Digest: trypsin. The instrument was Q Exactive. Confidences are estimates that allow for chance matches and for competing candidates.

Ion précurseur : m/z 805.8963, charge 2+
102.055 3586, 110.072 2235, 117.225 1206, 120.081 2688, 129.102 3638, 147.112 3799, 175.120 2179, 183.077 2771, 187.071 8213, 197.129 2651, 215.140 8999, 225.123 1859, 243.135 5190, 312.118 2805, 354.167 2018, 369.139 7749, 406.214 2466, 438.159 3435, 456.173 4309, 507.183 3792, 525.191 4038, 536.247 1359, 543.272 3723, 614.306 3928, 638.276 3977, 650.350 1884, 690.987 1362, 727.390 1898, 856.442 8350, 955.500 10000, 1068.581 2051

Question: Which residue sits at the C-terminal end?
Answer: K, lysine.

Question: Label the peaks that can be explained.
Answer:
y1 +K: 147.112
y3 +QM: 406.214
y4 +H: 543.272
y5 +A: 614.306
y6 +L: 727.390
y7 +E: 856.442
y8 +V: 955.500
y9 +I: 1068.581
y12^2 +GSS: 650.350
b2 +[Gln->pyro-Glu]-QA: 183.077
b3 +E: 312.118
b4 +G: 369.139
b5 +S: 456.173
y1-H2O: 129.102
b5-H2O: 438.159
b6-H2O: 525.191
b7-H2O: 638.276
internal-EG: 187.071
internal-EL-CO: 215.140
internal-EL-H2O: 225.123
internal-EL: 243.135
immonium E: 102.055
immonium H: 110.072

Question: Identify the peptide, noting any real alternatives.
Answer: [Gln->pyro-Glu]-QAEGSSIVELAHQMK
Match probability: 0.99
Alternatives: n/a